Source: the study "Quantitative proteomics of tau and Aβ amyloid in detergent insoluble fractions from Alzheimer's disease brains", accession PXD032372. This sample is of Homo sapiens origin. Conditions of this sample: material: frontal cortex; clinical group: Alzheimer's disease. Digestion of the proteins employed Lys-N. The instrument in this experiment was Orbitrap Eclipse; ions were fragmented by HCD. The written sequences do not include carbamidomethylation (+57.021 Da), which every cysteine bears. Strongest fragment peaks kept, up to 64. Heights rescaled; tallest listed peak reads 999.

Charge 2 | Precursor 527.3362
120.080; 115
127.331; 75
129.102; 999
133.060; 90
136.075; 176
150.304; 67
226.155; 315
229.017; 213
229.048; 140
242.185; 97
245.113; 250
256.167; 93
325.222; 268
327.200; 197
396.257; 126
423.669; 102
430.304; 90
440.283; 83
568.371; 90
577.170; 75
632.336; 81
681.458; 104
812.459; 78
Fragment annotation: {"y2": 245.113, "b6": 681.458, "b2": 242.185, "b5": 568.371}
Candidate: KLIVNLKPE, probability 90%
Mods: none
Molecular formula: C49H88N12O13
Share of listed intensity explained: 14%
Backbone bonds with an ion: 4 of 8
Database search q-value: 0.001
Precursor neutral mass: 1052.658 Da
Order taken from the database: K1-L2, I3-N5, P8-E9